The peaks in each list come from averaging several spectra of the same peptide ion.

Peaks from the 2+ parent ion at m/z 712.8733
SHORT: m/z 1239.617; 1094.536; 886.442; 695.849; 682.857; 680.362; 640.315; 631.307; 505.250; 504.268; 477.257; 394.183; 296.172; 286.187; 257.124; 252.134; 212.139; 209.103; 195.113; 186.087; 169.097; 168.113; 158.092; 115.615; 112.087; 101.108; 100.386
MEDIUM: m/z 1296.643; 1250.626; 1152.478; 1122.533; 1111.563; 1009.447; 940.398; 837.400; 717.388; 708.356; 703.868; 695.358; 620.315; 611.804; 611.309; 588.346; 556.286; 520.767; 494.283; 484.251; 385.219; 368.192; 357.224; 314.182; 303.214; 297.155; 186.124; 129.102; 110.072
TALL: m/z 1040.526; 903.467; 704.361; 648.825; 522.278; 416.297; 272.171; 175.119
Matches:
#1 KGQAHWEGDIKR (99%)
PTMs: none
Formula: C62H97N21O18
Monoisotopic mass: 1423.7320 Da
Cleavages seen: 10 of 11
From protein: Peroxiredoxin OsmC (osmC, P0C0L2)
Residues: 6-17
Order taken from the database: G8-D9
Assignments:
m/z 101.108: a1
m/z 110.072: imm H
m/z 112.087: imm R-17
m/z 158.092: y1-17
m/z 168.113: b2-18
m/z 169.097: b2-17
m/z 175.119: y1
m/z 186.087: internal-GQ
m/z 186.124: b2
m/z 209.103: internal-AH
m/z 257.124: internal-GQA
m/z 286.187: a3
m/z 296.172: b3-18
m/z 297.155: b3-17
m/z 303.214: y2
m/z 314.182: b3
m/z 357.224: a4
m/z 368.192: b4-17
m/z 385.219: b4
m/z 394.183: internal-GQAH
m/z 416.297: y3
m/z 494.283: a5
m/z 504.268: b5-18
m/z 505.250: b5-17
m/z 520.767: y8^2
m/z 522.278: b5
m/z 556.286: y9^2
m/z 588.346: y5
m/z 611.309: y10-18^2
m/z 611.804: y10-17^2
m/z 620.315: y10^2
m/z 640.315: y11-17^2
m/z 648.825: y11^2
m/z 680.362: a6
m/z 703.868: parent-18^2
m/z 704.361: parent-17^2
m/z 708.356: b6
m/z 717.388: y6
m/z 837.400: b7
m/z 886.442: y7-17
m/z 903.467: y7
m/z 1009.447: b9
m/z 1040.526: y8
m/z 1094.536: y9-17
m/z 1111.563: y9
m/z 1122.533: b10
m/z 1239.617: y10
m/z 1250.626: b11
m/z 1296.643: y11

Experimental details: Sampled organism(s): Escherichia coli. Dissociation method: HCD.